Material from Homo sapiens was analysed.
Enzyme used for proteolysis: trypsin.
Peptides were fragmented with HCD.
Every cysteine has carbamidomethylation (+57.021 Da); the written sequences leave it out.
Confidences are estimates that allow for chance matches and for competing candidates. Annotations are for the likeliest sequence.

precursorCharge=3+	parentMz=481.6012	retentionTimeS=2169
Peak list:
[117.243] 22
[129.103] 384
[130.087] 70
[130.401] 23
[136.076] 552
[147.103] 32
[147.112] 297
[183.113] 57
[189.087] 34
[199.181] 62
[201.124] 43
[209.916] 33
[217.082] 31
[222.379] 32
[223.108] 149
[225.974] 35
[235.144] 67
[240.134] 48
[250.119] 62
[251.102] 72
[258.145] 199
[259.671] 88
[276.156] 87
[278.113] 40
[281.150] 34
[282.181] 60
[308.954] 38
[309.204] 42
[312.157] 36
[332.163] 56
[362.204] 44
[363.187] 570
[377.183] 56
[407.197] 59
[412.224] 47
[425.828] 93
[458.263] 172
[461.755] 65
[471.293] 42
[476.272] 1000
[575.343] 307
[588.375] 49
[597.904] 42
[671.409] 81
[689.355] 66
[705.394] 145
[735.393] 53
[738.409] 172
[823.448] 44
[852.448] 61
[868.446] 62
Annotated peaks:
y1-H2O	129.10
y1-NH3	130.09
Imm-Y	136.08
y1	147.11
int(LS-H2O)	183.11
int(SE-CO)	189.09
int(LS)	201.12
int(SE)	217.08
int(SY-CO)	223.11
int(NY-CO)	250.12
int(SY)	251.10
y2-H2O	258.15
y2	276.16
int(NY)	278.11
y3	363.19
int(YVN)	377.18
y4-H2O	458.26
y4	476.27
y5	575.34
b6	705.39
y6	738.41
y7	852.45
b7	868.45
First choice: IKSYVNYVLSEK 98%
Modifications: none; Elemental formula: C67H107N15O20; Calculated monoisotopic mass: 1441.7817 Da; Backbone bonds with an ion: 7 of 11; Source protein: Telomeric repeat-binding factor 1 (TERF1, P54274); Organism: Homo sapiens; Precursor neutral mass: 1441.782 Da